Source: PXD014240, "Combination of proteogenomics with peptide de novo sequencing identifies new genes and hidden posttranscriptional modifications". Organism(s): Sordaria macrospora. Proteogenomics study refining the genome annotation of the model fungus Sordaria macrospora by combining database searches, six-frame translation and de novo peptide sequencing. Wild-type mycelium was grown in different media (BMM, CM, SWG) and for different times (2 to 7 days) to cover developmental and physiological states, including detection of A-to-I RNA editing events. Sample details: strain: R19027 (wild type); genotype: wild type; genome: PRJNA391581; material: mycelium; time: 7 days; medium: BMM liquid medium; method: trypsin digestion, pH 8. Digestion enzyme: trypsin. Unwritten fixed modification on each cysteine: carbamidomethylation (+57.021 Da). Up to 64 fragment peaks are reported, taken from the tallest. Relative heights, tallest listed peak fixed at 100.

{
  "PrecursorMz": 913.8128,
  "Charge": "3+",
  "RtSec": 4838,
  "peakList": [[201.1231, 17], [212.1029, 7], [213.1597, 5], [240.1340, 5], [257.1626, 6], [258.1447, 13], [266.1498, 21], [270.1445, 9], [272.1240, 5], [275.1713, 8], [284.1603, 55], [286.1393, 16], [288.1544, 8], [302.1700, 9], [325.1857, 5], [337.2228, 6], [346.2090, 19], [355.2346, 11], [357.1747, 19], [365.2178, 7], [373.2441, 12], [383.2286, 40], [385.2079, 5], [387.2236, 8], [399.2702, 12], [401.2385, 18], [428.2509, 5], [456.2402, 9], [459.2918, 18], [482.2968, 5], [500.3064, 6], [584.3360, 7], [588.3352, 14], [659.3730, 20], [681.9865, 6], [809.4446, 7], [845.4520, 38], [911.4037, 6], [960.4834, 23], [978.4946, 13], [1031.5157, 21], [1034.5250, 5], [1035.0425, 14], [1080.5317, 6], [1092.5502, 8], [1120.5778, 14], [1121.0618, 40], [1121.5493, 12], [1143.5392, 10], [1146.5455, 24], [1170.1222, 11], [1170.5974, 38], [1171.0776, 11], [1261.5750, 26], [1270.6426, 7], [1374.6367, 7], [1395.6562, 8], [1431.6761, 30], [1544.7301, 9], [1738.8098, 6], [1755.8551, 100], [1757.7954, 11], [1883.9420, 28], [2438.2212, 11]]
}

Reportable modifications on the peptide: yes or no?
No, none to report.

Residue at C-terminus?
That is lysine (K).

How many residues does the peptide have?
Peptide length = 26 residues.

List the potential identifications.
LSTVVGDLAKPNLGIDDADWAELAQK
Certainty: 99%

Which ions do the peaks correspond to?
201.1231 b2; 212.1029 internal PN; 257.1626 y2-H2O; 258.1447 y2-NH3; 270.1445 internal STV-H2O; 272.1240 internal VGD; 275.1713 y2; 284.1603 b3-H2O; 286.1393 internal GDL; 288.1544 internal STV; 302.1700 b3; 325.1857 internal PNL; 346.2090 y3; 357.1747 internal GDLA; 373.2441 a4; 383.2286 b4-H2O; 385.2079 internal VGDL; 387.2236 internal STVV; 401.2385 b4; 428.2509 internal DLAK; 459.2918 y4; 482.2968 b5-H2O; 500.3064 b5; 588.3352 y5; 659.3730 y6; 845.4520 y7; 960.4834 y8; 1031.5157 y9; 1034.5250 y19(2+); 1120.5778 y21(2+); 1146.5455 y10; 1261.5750 y11; 1374.6367 y12; 1431.6761 y13; 1738.8098 y16-NH3; 1755.8551 y16; 1883.9420 y17; 2438.2212 y23

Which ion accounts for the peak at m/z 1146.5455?
m/z 1146.5455 is due to y10, that is, the last 10 residues (DADWAELAQK), charge 1+.

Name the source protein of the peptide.
Alpha-aminoadipate reductase (SMACR_01210, A0A8S8ZNX2), residues 817 to 842.

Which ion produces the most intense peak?
m/z 1755.8551 = y16; the last 16 residues (PNLGIDDADWAELAQK), charge 1+.